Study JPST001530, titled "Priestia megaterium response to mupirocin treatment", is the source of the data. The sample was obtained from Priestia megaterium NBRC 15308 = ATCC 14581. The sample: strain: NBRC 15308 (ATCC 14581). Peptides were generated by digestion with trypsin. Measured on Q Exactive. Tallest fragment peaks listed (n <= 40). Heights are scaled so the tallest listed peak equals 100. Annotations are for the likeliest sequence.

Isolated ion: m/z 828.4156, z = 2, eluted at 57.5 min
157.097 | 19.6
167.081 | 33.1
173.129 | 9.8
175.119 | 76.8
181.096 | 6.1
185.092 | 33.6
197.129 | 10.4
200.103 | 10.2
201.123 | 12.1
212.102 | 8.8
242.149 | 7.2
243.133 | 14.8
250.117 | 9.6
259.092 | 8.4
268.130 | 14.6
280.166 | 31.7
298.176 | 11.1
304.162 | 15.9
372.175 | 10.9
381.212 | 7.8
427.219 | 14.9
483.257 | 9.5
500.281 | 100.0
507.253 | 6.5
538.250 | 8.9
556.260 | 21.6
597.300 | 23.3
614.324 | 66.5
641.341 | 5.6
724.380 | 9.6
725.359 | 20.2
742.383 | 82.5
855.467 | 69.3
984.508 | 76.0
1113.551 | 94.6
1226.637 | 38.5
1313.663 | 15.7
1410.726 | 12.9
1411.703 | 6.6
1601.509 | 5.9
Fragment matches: 157.097 [PS-CO internal]; 167.081 [PS-H2O internal]; 173.129 [SL-CO internal]; 175.119 [y1+]; 185.092 [PS internal]; 197.129 [PV internal]; 201.123 [SL internal]; 212.102 [NP internal]; 242.149 [IQ internal]; 243.133 [LE internal]; 259.092 [EE internal]; 280.166 [PSL-H2O internal]; 298.176 [PSL internal]; 304.162 [y2+]; 372.175 [LEE internal]; 427.219 [PSLE internal]; 483.257 [y4-NH3+]; 500.281 [y4+]; 556.260 [PSLEE internal]; 597.300 [y5-NH3+]; 614.324 [y5+]; 724.380 [y6-H2O+]; 725.359 [y6-NH3+]; 742.383 [y6+]; 855.467 [y7+]; 984.508 [y8+]; 1113.551 [y9+]; 1226.637 [y10+]; 1313.663 [y11+]; 1410.726 [y12+]
Candidate: SGTPSLEEIQNPVER [high]
Modified residues: none
Formula: C69H114N20O27
Precursor mass error: +0.3 ppm
Matched intensity: 92%
Source protein: 16S rRNA (cytosine(967)-C(5))-methyltransferase (rsmB, A0A0B6AJA0)
Position in protein: 129-143
Organism: Priestia megaterium
Measured neutral mass: 1654.817 Da
Order taken from the database: S1-T3, P12-V13